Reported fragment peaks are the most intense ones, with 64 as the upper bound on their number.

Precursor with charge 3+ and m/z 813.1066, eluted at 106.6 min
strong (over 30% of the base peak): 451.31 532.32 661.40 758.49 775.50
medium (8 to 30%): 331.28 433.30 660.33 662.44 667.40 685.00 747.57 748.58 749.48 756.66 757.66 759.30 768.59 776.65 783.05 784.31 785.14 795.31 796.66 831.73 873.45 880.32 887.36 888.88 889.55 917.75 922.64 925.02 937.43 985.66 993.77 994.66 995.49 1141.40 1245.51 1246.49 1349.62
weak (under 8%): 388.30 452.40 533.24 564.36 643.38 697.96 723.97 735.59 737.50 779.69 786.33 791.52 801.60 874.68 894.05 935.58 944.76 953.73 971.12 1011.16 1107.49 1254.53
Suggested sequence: (tmtpro)-QVPN(deam)ESFFNFFNPLK(tmtpro)
Certainty: very likely
Modified residues: a TMTpro tag on the N-terminus, deamidation on N4 and a TMTpro tag on K15
Calculated monoisotopic mass: 2436.2975 Da
Mass error: +0.2 ppm
Bond coverage: 11 of 14
Taxon: Homo sapiens
Neutral mass: 2436.298 Da
Stretches of unproven order: P3-E5, S6-F7
Annotated peaks: b10^2 at 758.49, y3 at 661.40, b2 at 532.32, y4 at 775.50, y1 at 451.31, y3+i at 662.44, y5 at 922.64, b13^2 at 937.43, y4+i at 776.65, b12^2 at 888.88, b5 at 873.45, y3^2 at 331.28, b10-H2O^2 at 749.48, y10^2 at 783.05, b9^2 at 685.00, b1 at 433.30, b8 at 1254.53, y13^2 at 953.73, y2 at 564.36, b2+i at 533.24, y4^2 at 388.30, b7 at 1107.49, y1+i at 452.40, y3-H2O at 643.38

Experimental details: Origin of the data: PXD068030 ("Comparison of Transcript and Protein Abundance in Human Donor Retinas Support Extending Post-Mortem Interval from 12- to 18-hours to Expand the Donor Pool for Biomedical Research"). Biological source: Homo sapiens. Retina punches were lysed in SDS/TEAB by bead beating and sonication, then S-Trap trypsin digested and TMTpro 16-plex labelled. The mixture was split into 20 online high-pH fractions, then run on low-pH 140-min RP LC on an Orbitrap Eclipse with SPS-MS3. Sample conditions: material: retina (macular punch inferior to fovea); mixed in multiplex: post-mortem interval 12 h and 18 h, 7 donors; fraction: high pH fraction 34% acetonitrile. Proteolysis: trypsin. Mass spectrometer Orbitrap Eclipse, fragmentation CID. The fragment scans are low resolution (about ±0.5 m/z).